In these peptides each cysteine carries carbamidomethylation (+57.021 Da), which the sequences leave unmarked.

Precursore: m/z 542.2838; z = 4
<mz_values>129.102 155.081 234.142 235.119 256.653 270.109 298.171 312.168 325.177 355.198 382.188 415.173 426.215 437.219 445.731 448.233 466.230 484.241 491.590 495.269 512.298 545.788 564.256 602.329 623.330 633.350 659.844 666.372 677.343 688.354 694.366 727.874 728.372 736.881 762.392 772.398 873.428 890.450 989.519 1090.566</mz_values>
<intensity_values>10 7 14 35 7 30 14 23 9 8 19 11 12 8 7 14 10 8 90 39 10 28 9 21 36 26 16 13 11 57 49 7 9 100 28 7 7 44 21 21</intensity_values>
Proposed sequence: PHFLQAPGDLTVQEGKLCR
P(correct): 99%
Modified residues: only the fixed ones
Molecular formula: C95H152N28O28S
Precursor error: +0.4 ppm
Bonds covered: 14 of 18
Organism: Homo sapiens
Matched peaks: 155.081 -> int(PG) | 235.119 -> b_2 | 270.109 -> int(PGD) | 312.168 -> b_5 2+ | 382.188 -> b_3 | 437.219 -> y_7-NH3 2+ | 445.731 -> y_7 2+ | 448.233 -> y_3 | 484.241 -> int(PGDLT) | 491.590 -> y_13 3+ | 495.269 -> b_4 | 545.788 -> y_9 2+ | 602.329 -> y_10 2+ | 623.330 -> b_5 | 633.350 -> y_5 | 659.844 -> y_11 2+ | 666.372 -> a_6 | 677.343 -> b_6-NH3 | 688.354 -> y_12 2+ | 694.366 -> b_6 | 727.874 -> y_13-H2O 2+ | 728.372 -> y_13-NH3 2+ | 736.881 -> y_13 2+ | 762.392 -> y_6 | 772.398 -> y_14 2+ | 873.428 -> y_7-NH3 | 890.450 -> y_7 | 989.519 -> y_8 | 1090.566 -> y_9

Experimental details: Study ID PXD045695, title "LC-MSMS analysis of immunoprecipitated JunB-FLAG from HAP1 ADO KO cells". Taxonomy: Homo sapiens. The peptides result from digestion with trypsin. Precursors were fragmented using HCD; instrument: Orbitrap Eclipse.